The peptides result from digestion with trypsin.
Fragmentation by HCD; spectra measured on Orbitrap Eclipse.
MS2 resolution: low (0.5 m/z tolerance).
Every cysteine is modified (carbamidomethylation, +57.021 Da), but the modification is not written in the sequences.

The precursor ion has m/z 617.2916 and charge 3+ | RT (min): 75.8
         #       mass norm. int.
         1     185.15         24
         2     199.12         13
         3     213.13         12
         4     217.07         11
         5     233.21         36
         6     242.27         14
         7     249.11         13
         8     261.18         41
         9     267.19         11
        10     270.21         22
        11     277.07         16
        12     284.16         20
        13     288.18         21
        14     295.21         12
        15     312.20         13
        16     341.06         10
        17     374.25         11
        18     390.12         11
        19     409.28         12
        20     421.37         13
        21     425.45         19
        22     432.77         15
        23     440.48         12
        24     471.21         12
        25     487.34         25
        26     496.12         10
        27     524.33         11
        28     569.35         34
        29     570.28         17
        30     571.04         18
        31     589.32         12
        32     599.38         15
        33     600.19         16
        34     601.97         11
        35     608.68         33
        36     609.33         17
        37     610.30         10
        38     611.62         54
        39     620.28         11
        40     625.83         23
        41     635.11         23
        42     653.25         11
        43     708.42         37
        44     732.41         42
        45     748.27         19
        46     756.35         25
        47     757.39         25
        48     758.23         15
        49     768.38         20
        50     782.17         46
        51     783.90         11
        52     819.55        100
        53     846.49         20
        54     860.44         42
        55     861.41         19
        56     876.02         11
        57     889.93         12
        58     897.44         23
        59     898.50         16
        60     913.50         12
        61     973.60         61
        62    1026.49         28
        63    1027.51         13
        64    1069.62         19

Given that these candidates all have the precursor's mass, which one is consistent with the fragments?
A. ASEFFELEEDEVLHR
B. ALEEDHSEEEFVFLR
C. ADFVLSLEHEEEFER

A, which is ASEFFELEEDEVLHR.

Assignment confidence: very high
Fragment annotation:
611.62: p-18(3+)
782.17: y12(2+)
708.42: y11(2+)
1026.49: y8
635.11: y10(2+)
897.44: y7
288.18: b3
846.49: y13(2+)
768.38: y6
425.45: y3
898.50: y7+i
599.38: b10(2+)
312.20: y2
1027.51: y8+i
889.93: y14(2+)
653.25: y5
524.33: y4